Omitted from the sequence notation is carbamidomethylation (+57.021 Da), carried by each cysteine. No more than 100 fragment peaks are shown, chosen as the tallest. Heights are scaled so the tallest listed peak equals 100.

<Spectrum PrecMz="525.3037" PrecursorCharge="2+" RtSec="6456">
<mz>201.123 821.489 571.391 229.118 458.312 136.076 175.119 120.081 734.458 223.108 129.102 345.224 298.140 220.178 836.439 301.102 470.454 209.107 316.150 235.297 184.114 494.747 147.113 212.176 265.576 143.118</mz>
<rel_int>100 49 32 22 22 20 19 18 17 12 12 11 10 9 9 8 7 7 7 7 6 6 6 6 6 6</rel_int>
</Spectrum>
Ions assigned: 175.119: y(1); 345.224: y(3); 458.312: y(4); 571.391: y(5); 734.458: y(6); 821.489: y(7); 229.118: b(2); 316.150: b(3); 298.140: b(3)-H2O; 201.123: a(2); 136.076: Y immonium
Best candidate: DLSYLLGIR
Confidence in the match: 0.99
Runners-up: none
Molecular formula: C48H80N12O14
Calculated monoisotopic mass: 1048.5917 Da
Precursor mass error: +1.1 ppm
Matched intensity: 71%
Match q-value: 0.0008
Measured neutral mass: 1048.593 Da

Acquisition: Experimental condition: organism: Clostridium kluyveri-dominated enrichment culture; material: cell pellet; medium: mineral medium. enzyme=trypsin. MS instrument: Q Exactive | fragmentation: HCD.